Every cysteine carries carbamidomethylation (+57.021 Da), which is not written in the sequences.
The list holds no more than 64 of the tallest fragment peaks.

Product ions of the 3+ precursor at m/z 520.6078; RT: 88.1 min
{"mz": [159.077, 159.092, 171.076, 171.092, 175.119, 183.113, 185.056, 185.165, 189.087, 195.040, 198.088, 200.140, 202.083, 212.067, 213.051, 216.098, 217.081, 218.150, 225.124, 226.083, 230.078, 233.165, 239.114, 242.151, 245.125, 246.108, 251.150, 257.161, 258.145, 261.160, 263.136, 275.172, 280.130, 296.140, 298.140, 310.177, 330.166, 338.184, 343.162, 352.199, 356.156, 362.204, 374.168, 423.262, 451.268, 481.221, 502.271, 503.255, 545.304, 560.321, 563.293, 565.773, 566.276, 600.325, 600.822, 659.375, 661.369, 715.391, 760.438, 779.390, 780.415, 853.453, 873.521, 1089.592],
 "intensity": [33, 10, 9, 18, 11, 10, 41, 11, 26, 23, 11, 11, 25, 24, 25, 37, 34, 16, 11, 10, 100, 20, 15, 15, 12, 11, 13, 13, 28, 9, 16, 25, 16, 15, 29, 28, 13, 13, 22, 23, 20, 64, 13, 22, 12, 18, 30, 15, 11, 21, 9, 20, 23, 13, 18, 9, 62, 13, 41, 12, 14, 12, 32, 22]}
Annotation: [(310.177, "y2"), (423.262, "y3"), (560.321, "y4"), (661.369, "y5"), (760.438, "y6"), (873.521, "y7"), (1089.592, "y9"), (545.304, "y9^2"), (230.078, "b2"), (343.162, "b3"), (600.325, "y10-H2O^2"), (600.822, "y10-NH3^2"), (212.067, "b2-H2O"), (213.051, "b2-NH3"), (202.083, "a2"), (330.166, "SEL internal"), (338.184, "VTH internal"), (352.199, "THL internal"), (451.268, "LVTH internal")]
Peptide: DNLQSELVTHLYK (confidence 0.99)
Monoisotopic mass: 1558.7991 Da | Precursor mass error: +1.6 ppm | Neutral mass: 1558.802 Da

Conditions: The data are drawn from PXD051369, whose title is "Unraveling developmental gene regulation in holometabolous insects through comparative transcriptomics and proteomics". Species: Bombyx mori. Recorded for this sample: material: whole animal; time: egg, freshly laid (white); stage: egg. Cleavage enzyme: trypsin. Fragmentation was carried out by HCD, with Orbitrap Exploris 480 as the instrument.